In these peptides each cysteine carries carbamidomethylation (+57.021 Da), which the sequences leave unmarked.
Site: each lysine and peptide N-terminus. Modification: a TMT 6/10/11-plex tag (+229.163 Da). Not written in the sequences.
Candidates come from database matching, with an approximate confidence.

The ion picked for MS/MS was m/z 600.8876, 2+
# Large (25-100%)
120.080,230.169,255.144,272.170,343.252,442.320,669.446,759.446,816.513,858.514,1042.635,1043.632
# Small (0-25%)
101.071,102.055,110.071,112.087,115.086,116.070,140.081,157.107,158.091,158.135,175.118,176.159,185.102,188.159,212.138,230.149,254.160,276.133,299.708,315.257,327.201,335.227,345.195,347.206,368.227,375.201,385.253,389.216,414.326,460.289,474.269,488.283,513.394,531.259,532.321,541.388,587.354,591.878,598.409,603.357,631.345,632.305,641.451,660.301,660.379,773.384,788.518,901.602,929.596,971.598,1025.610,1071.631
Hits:
#1 LVVGAFIPR	99%
Modifications: only the fixed ones
Theoretical neutral mass: 1199.7593 Da
Explained intensity: 70%
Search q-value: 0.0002
Source protein: Thyroglobulin type-1 domain-containing protein (NEMVEDRAFT_v1g107549, A7S7C2)
Position in protein: 144-152
Precursor neutral mass: 1199.761 Da
Residues whose order the peaks leave open: none
Peak annotations:
imm R-17	112.09
imm F	120.08
y1-18	157.11
y1-17	158.09
y1	175.12
cleaved tag	230.17
y2-18	254.16
y2-17	255.14
y2	272.17
int GAF	276.13
a1	315.26
int VVGA	327.20
b1	343.25
y3-17	368.23
int VGAF	375.20
y3	385.25
int GAFI	389.22
a2	414.33
b2	442.32
a3	513.39
y4	532.32
b3	541.39
precursor-18^2+	591.88
b4	598.41
y5	603.36
a5	641.45
y6	660.38
b5	669.45
y7	759.45
a6	788.52
b6	816.51
y8	858.51
a7	901.60
b7	929.60

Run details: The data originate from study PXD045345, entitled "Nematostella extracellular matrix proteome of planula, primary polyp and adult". The sample derives from Nematostella vectensis. Sample conditions: material: decellularized mesoglea (extracellular matrix). The proteins underwent trypsin digestion. Source instrument: Q Exactive.